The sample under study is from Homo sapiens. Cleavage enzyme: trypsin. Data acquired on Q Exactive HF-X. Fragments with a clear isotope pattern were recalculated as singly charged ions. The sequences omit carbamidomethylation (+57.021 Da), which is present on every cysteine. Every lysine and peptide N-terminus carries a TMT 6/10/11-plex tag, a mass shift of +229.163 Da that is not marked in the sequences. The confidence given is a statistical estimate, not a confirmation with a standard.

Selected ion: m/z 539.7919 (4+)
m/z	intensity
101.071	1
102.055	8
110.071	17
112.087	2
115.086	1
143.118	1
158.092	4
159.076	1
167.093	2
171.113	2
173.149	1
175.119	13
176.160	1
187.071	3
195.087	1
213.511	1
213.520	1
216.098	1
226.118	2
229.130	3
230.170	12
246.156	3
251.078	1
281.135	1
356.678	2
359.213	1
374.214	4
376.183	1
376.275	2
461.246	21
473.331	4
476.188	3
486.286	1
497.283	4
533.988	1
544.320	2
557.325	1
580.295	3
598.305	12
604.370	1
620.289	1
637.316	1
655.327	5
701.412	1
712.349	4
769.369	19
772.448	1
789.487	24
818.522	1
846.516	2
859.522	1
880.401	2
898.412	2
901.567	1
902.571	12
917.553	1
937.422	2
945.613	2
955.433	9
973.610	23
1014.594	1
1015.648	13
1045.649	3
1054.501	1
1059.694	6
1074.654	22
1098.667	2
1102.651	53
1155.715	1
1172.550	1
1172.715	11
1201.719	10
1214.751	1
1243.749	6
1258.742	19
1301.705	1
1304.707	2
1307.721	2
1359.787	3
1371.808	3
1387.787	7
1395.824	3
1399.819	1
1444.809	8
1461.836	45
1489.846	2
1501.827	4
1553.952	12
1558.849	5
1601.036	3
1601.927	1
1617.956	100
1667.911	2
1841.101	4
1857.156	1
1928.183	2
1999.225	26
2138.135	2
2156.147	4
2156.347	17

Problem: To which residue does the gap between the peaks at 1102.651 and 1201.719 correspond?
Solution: With a residue mass of 99.068, valine (V) matches the gap of 99.068.

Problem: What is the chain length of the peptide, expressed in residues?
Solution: A total of 17 residues.

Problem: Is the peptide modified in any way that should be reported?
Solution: No, nothing to report.

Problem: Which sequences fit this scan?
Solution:
#1 SKDLAEVGEGGGHSQAR (confidence 99%)

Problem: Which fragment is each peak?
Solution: 1102.651 b6+, 789.487 b3+, 973.610 b5+, 1074.654 a6+, 461.246 y4+, 1258.742 b8+, 769.369 y8+, 110.071 immonium H, 175.119 y1+, 902.571 b4+, 598.305 y5+, 230.170 whole tag, 1201.719 b7+, 955.433 y10+, 102.055 immonium E, 1444.809 b10+, 1387.787 b9+, 1558.849 b12+, 655.327 y6+, 1501.827 b11+, 712.349 y7+, 2156.147 parent+, 374.214 y3+, 158.092 y1-NH3+, 580.295 y5-H2O+, 187.071 internal-GE, 1359.787 a9+, 229.130 y2-NH3+, 246.156 y2+, 898.412 y9+, 945.613 a5+, 356.678 y7++, 880.401 y9-H2O+, 167.093 internal-GH-CO, 937.422 y10-H2O+, 112.087 immonium R-NH3, 195.087 internal-GH, 101.071 immonium Q, 637.316 y6-H2O+, 159.076 internal-GE-CO, 1054.501 y11+, 216.098 internal-SQ, 376.183 y8-H2O++

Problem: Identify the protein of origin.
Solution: 182 kDa tankyrase-1-binding protein (TNKS1BP1, Q9C0C2), residues 1235 to 1251.

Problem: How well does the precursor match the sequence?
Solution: Theoretical m/z 539.7920; mass error -0.1 ppm.

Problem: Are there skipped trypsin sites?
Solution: The sequence shows 1: after K2.

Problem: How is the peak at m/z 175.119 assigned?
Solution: The signal at m/z 175.119 is annotated y1+: the last residue (R), charge 1+.